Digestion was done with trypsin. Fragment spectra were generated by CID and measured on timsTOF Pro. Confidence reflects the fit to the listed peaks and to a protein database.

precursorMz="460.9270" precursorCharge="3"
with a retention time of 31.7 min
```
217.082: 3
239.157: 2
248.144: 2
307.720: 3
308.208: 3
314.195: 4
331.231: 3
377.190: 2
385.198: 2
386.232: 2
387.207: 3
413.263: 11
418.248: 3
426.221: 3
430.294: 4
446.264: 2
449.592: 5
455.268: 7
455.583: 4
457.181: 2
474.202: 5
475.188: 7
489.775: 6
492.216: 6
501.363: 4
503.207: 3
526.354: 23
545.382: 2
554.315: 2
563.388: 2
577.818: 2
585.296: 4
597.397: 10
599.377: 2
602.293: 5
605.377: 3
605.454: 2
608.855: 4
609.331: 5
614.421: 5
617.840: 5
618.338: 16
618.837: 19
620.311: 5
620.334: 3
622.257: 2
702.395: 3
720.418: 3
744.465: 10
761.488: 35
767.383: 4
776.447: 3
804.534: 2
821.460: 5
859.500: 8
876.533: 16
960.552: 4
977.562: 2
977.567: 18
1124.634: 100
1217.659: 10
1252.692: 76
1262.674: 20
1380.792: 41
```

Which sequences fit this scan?
KQFTDFALVRR
Estimated probability: 99%

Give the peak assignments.
y2-17 = 314.195, b3-17 = 387.207, y3-17 = 413.263, y3 = 430.294, internal-QFTD = 492.216, y4-17 = 526.354, y5 = 614.421, y10-18^2 = 617.840, y10-17^2 = 618.338, y10-17^2+i = 618.837, b5 = 620.311, y6-17 = 744.465, y6 = 761.488, b6 = 767.383, y8 = 977.562, y9 = 1124.634, y10 = 1252.692, prec = 1380.792

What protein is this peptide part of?
Phragmoplastin DRP1E (DRP1E, Q9FNX5), residues 101 to 111 (other genes whose proteins hold it: 2).

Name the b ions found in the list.
b5 and b6.